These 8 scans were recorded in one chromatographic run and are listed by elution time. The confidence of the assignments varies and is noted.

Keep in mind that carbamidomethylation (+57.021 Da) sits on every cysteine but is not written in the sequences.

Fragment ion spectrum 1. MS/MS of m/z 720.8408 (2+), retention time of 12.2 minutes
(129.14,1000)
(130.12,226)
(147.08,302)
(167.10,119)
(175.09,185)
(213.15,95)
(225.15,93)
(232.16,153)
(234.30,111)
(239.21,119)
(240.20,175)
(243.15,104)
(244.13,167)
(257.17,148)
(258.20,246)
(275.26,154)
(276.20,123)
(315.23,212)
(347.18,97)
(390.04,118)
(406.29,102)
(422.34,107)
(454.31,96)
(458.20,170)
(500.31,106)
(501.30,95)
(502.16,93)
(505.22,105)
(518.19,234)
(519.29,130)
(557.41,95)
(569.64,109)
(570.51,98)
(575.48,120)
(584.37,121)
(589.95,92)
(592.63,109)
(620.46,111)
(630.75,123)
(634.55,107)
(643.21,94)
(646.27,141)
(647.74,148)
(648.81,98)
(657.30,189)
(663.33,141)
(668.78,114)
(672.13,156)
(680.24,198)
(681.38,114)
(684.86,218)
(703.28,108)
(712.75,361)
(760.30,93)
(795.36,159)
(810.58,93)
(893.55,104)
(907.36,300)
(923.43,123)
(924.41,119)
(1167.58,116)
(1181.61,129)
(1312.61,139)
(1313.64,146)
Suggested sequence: KMEEKNSGN[Deamidated]FQK
P(correct): 50%
Could also be: KMEEKN[Deamidated]SGNFQK (confidence 35%)
Matched peaks for the leading candidate:
129.14 → y1-H2O
147.08 → y1
232.16 → a2
243.15 → b2-NH3
257.17 → y2-H2O
275.26 → y2
422.34 → y3
518.19 → b4
646.27 → b5
647.74 → b11²⁺ or y11-H2O²⁺
663.33 → y6-H2O
712.75 → precursor-NH3²⁺
760.30 → b6
795.36 → y7
923.43 → y8
1181.61 → y10
1312.61 → y11

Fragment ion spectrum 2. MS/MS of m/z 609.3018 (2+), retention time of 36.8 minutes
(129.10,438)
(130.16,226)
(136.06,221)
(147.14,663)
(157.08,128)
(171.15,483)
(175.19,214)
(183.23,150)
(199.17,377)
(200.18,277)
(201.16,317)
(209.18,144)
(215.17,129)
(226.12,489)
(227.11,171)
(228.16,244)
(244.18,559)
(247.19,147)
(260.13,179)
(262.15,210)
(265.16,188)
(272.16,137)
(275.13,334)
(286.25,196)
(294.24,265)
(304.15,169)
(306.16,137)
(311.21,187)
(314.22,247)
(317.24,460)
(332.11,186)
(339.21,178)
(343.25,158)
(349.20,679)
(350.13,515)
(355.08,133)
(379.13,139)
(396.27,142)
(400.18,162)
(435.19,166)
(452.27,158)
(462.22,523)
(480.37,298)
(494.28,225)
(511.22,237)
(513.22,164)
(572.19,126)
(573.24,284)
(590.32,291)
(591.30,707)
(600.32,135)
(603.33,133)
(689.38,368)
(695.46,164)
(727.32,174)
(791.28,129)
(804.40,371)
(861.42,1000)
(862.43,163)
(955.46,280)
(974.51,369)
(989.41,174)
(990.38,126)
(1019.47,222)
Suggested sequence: ENLGDVQISDK
P(correct): 99%
Elemental formula: C50H84N14O21 | Theoretical neutral mass: 1216.5935 Da | Precursor mass error: -3.7 ppm
Matched peaks:
129.10 → y1-H2O
147.14 → y1
226.12 → b2-H2O
244.18 → b2
262.15 → y2
332.11 → y3-NH3
339.21 → b3-H2O
349.20 → y3
396.27 → b4-H2O
462.22 → y4
511.22 → b5-H2O
573.24 → y5-NH3
590.32 → y5
689.38 → y6
804.40 → y7
861.42 → y8
862.43 → y8+i
974.51 → y9

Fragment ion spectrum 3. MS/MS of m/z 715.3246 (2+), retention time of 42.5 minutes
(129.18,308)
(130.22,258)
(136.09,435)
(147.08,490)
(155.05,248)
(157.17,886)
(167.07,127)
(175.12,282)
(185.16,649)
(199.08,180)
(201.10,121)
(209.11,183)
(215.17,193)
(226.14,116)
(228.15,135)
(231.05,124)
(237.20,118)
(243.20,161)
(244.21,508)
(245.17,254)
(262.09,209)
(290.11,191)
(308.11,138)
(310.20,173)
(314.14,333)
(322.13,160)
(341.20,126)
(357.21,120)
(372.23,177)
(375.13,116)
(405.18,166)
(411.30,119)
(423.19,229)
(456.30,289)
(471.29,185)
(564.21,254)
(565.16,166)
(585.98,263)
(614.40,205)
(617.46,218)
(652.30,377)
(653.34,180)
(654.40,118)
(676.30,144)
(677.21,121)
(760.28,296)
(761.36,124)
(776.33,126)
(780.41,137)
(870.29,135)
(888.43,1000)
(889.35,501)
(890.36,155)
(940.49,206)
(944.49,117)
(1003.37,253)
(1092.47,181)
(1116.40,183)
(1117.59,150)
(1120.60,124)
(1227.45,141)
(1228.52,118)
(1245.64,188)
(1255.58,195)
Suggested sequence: ALELDPDNETYK + a sodium ion in place of a proton (+21.982 Da) (site open)
P(correct): 90%
Matched peaks:
129.18 → y1-H2O
136.09 → imm Y
147.08 → y1
157.17 → a2
167.07 → b2-H2O
185.16 → b2
310.20 → y2
314.14 → b3
411.30 → y3
776.33 → b7
888.43 → y7
889.35 → y7+i
1003.37 → y8
1092.47 → a10
1116.40 → y9
1117.59 → y9+i
1120.60 → b10
1227.45 → y10-H2O
1245.64 → y10

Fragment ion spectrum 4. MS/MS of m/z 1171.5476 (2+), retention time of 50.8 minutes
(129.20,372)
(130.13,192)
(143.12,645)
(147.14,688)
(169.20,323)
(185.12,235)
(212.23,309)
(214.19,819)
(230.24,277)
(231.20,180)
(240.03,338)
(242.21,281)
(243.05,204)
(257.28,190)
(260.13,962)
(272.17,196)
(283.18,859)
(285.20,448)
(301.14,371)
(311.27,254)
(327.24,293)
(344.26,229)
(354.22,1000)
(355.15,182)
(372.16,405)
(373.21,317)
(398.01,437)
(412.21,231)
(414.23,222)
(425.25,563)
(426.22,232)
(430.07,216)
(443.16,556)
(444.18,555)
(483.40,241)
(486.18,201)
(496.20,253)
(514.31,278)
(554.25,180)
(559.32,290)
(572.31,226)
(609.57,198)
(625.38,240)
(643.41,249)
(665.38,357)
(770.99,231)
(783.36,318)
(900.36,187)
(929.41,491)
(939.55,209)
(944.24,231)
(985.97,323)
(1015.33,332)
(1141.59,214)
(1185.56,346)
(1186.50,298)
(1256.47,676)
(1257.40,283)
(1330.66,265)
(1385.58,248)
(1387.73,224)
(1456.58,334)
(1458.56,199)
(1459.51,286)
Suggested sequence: AAAASAAEAGIATTGTEDSDDALLK plus a sodium ion in place of a proton (+21.982 Da), site not determined
P(correct): 90%
Matched peaks:
129.20 → y1-H2O
143.12 → b2
147.14 → y1
214.19 → b3
242.21 → y2-H2O
257.28 → a4
260.13 → y2
285.20 → b4
344.26 → a5
354.22 → b5-H2O
355.15 → b5-H2O+i
372.16 → b5
425.25 → b6-H2O
443.16 → b6
486.18 → a7
496.20 → b7-H2O
514.31 → b7
559.32 → y5
625.38 → b8-H2O
643.41 → b8
985.97 → y20²⁺
1185.56 → y11
1186.50 → y11+i
1387.73 → y13
1458.56 → y14

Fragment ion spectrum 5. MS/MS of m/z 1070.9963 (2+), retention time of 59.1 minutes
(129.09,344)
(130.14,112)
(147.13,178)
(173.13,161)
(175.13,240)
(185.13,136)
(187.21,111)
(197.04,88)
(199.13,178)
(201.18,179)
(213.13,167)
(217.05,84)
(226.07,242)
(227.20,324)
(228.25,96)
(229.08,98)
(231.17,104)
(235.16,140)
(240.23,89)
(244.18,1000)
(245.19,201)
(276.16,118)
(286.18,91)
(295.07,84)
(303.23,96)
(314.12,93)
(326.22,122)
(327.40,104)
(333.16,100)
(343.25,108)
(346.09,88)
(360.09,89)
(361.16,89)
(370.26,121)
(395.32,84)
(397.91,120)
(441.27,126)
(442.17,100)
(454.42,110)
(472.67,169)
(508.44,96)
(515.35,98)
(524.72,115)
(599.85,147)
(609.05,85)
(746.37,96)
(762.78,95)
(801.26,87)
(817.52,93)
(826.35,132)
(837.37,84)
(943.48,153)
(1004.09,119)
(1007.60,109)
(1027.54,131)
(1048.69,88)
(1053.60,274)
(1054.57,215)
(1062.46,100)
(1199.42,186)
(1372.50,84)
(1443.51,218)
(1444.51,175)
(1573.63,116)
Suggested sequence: VTFQGVGDEEDEDEIIVPK with a sodium ion in place of a proton (+21.982 Da) (unlocalised)
P(correct): 40%
Matched peaks:
129.09 → y1-H2O
147.13 → y1
173.13 → a2
201.18 → b2
226.07 → y2-H2O
227.20 → y2-NH3
244.18 → y2
326.22 → y3-NH3
343.25 → y3
515.35 → b5-H2O
826.35 → b8
1199.42 → b11
1443.51 → b13
1444.51 → b13+i

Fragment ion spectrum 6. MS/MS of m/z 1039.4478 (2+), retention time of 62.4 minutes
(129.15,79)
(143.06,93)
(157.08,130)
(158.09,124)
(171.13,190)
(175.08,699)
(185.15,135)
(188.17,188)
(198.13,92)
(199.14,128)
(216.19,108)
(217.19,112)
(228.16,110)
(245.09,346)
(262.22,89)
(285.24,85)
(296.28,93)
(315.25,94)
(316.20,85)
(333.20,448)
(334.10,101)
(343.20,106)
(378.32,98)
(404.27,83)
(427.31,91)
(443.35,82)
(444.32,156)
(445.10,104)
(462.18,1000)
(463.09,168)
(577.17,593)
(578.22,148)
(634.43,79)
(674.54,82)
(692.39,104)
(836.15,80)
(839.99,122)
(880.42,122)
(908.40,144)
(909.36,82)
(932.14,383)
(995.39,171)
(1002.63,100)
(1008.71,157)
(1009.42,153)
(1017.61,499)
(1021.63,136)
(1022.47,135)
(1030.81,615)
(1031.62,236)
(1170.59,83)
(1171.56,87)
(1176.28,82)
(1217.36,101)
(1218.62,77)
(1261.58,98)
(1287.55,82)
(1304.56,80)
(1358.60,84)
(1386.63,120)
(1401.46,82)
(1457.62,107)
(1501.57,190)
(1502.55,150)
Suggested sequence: NTPSPFIETFTEDDEASR + a sodium ion in place of a proton (+21.982 Da) (site open)
P(correct): 90%
Matched peaks:
157.08 → y1-H2O
175.08 → y1
188.17 → a2
198.13 → b2-H2O
199.14 → b2-NH3
216.19 → b2
245.09 → y2-NH3
262.22 → y2
285.24 → a3
333.20 → y3
462.18 → y4
463.09 → y4+i
577.17 → y5
578.22 → y5+i
692.39 → y6
839.99 → y14²⁺
880.42 → a8
908.40 → b8
909.36 → b8+i
932.14 → y16²⁺
1009.42 → b9
1030.81 → precursor-H2O²⁺
1170.59 → y10
1304.56 → y11-NH3
1358.60 → a12
1386.63 → b12
1501.57 → b13
1502.55 → b13+i

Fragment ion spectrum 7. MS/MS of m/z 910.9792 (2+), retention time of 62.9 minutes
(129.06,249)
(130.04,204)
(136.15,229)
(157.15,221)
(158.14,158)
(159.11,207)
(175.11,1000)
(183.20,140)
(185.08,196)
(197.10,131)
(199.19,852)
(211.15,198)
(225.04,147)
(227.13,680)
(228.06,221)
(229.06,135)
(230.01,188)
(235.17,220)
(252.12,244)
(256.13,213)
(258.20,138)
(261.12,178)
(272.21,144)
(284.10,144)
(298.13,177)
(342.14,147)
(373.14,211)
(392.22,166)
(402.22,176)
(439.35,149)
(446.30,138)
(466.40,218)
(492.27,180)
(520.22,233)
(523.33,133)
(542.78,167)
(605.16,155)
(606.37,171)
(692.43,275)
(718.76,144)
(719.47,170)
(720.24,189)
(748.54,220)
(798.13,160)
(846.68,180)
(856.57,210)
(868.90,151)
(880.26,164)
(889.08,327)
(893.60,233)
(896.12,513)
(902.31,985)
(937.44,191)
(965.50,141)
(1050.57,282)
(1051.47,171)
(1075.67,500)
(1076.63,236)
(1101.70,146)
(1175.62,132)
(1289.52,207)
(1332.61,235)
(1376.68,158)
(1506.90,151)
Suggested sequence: IIASSPEMNLPTVSALR, carrying a sodium ion in place of a proton (+21.982 Da) at an undetermined site
P(correct): 90%
Matched peaks:
157.15 → y1-H2O
175.11 → y1
199.19 → a2
227.13 → b2
298.13 → b3
342.14 → y3-NH3
446.30 → y4
692.43 → a7
720.24 → b7
798.13 → y15²⁺
856.57 → y8
902.31 → precursor-H2O²⁺
965.50 → b9
1101.70 → y10
1175.62 → b11
1332.61 → y12-NH3

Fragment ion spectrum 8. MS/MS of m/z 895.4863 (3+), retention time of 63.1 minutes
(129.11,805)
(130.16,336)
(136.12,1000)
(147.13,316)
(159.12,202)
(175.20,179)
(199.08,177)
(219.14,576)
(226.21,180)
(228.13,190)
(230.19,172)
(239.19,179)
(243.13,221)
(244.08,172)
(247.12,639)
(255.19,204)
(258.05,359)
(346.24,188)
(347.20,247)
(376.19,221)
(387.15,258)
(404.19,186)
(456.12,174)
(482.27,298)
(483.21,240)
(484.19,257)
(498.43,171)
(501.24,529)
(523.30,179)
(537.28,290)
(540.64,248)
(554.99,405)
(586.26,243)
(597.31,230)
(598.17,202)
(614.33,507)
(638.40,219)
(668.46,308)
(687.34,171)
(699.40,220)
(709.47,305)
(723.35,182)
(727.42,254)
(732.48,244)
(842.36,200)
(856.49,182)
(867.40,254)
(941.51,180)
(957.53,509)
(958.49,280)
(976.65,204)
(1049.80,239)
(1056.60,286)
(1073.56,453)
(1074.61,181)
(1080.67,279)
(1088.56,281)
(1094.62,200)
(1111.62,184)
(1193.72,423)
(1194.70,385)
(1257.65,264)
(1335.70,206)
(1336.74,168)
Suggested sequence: KLSQERPGVLLNQFPCENLLTVK isolated at M+1
P(correct): 55%
Could also be: KLSQERPGVLLN[Deamidated]QFPCENLLTVK (confidence 15%)
Matched peaks for the leading candidate:
129.11 → y1-H2O
147.13 → y1
228.13 → y2-H2O
347.20 → y3
498.43 → b9²⁺
537.28 → y9²⁺
554.99 → b10²⁺
586.26 → b5
668.46 → b12²⁺
687.34 → y6
976.65 → y8
1049.80 → y18²⁺
1073.56 → y9
1074.61 → y9+i
1080.67 → a10
1335.70 → b12
1336.74 → b12+i

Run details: Derived from Homo sapiens. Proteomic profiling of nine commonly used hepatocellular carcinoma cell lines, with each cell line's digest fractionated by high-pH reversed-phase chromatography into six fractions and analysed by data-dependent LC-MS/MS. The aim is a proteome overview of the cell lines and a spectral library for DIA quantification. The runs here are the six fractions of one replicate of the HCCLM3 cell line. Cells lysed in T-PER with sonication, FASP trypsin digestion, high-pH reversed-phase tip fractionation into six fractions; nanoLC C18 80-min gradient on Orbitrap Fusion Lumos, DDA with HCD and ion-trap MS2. Experimental condition: run type: fraction series; strain: HCCLM3; material: cultured cells; health: hepatocellular carcinoma; medium: DMEM with 10% fetal bovine serum; extract: whole-cell lysate tryptic peptides, high-pH reversed-phase fractionated; fraction: 1. Proteolytic enzyme: trypsin. Fragmentation: HCD. Fragment masses are of low resolution, good to about 0.5 m/z.